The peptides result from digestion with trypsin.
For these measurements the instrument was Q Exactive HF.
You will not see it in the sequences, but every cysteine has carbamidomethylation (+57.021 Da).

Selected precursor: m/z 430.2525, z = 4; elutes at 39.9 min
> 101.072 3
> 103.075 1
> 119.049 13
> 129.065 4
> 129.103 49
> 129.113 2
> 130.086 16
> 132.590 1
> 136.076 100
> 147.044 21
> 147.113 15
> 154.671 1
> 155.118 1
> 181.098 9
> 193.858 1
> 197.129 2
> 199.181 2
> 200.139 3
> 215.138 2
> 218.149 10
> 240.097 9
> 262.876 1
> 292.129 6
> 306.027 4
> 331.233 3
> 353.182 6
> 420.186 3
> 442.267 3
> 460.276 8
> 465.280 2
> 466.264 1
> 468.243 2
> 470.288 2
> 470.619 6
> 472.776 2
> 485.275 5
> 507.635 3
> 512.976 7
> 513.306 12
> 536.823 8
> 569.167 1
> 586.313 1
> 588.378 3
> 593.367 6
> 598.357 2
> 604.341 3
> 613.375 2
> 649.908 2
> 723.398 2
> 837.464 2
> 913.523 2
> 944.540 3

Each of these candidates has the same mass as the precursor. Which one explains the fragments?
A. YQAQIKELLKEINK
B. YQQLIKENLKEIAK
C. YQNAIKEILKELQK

Result: B, YQQLIKENLKEIAK.

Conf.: firm, 99%
Peaks accounted for: 147.113 is y1 | 218.149 is y2 | 331.233 is y3 | 460.276 is y4 | 588.378 is y5 | 944.540 is y8 | 472.776 is y8^2+ | 536.823 is y9^2+ | 593.367 is y10^2+ | 649.908 is y11^2+ | 292.129 is b2 | 420.186 is b3 | 129.103 is y1-H2O | 130.086 is y1-NH3 | 200.139 is y2-H2O | 442.267 is y4-H2O | 485.275 is internal IKEN | 101.072 is Imm-Q | 136.076 is Imm-Y